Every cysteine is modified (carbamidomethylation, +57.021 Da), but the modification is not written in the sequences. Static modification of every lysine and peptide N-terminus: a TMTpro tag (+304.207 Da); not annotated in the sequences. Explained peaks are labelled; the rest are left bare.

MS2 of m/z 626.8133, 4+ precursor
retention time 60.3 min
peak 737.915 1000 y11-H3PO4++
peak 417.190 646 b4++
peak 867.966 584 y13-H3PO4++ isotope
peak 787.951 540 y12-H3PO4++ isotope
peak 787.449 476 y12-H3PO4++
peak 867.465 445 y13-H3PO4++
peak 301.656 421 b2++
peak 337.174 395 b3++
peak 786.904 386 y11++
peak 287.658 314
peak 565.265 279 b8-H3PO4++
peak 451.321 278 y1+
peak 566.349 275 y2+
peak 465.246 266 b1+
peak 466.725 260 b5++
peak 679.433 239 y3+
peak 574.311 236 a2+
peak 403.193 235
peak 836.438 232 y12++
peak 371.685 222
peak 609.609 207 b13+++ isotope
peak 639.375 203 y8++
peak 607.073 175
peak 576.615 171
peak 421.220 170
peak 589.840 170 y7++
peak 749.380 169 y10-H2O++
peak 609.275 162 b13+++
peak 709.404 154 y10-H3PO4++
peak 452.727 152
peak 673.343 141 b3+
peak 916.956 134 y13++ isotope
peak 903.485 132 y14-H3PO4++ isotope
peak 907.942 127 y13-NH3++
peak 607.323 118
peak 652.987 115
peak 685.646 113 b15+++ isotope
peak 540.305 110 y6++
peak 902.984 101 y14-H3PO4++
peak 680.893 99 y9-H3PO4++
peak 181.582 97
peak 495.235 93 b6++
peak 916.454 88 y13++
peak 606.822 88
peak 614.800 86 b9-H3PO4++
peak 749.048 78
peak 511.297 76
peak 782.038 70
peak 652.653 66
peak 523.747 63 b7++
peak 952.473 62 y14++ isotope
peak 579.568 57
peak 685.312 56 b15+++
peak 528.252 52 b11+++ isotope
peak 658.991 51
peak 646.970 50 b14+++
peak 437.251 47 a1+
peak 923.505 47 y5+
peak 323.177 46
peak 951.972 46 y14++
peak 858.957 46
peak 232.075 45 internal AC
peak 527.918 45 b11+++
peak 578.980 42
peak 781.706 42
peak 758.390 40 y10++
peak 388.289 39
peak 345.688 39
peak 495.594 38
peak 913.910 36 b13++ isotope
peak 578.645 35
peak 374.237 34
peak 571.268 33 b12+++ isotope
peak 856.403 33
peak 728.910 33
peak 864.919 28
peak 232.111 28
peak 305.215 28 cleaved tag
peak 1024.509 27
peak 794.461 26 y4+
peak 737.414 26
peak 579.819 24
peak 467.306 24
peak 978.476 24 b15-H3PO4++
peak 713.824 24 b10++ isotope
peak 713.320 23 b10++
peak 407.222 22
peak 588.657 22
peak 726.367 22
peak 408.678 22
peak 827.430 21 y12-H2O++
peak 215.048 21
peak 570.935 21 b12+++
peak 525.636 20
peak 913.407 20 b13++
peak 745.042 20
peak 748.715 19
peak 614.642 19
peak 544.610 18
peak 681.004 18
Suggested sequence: CHACVGGT[Phospho]VVREDIDK
Estimated probability: 0.99
Not ruled out: none
Modified residues: phosphorylation on T8; Molecular formula: C89[13C]14H173N26[15N]4O35PS2; Monoisotopic mass: 2503.2210 Da; Intensity explained: 77%; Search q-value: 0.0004; Species: Plasmodium falciparum; Residues whose order the peaks leave open: none

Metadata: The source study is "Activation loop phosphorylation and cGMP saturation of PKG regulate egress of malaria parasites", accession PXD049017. Species sampled: Plasmodium falciparum 3D7. Sample details: strain: 3D7; material: schizonts; treatment: compound 2 for 2 h then washout for 15 min; extract: phosphopeptides (SMOAC TiO2 and Fe-NTA), high pH reversed-phase fraction; tmt mix: PKG-GFP control, pkg T695A and pkg T695E lines (rapamycin treated), 3 biological x 2 technical replicates; fraction: 4. Proteins were subjected to digestion with trypsin. Fragmentation by CID; spectra measured on Orbitrap Eclipse.